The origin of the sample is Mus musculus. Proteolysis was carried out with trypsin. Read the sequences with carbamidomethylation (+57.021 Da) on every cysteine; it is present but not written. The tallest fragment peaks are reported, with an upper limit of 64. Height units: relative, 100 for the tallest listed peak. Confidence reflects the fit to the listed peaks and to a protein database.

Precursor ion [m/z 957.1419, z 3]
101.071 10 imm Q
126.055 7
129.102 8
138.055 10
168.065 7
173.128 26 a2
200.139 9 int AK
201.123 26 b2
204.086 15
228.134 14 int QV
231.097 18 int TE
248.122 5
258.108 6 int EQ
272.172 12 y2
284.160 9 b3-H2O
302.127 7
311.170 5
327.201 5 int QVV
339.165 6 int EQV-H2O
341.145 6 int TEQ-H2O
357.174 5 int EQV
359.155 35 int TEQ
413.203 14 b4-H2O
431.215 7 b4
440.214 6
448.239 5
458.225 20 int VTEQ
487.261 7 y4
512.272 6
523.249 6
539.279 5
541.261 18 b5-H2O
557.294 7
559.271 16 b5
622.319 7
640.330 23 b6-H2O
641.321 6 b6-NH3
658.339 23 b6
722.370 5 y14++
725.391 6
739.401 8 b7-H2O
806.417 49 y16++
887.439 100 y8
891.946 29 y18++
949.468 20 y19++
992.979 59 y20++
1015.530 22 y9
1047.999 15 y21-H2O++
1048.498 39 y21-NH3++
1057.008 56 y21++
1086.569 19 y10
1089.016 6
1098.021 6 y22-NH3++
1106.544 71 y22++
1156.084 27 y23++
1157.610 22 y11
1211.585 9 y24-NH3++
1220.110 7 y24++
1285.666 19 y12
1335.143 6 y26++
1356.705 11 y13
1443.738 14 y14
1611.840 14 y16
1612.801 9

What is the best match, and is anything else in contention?
TVTEQVVQSDGNPASAQAAKPTAMSQPR 99%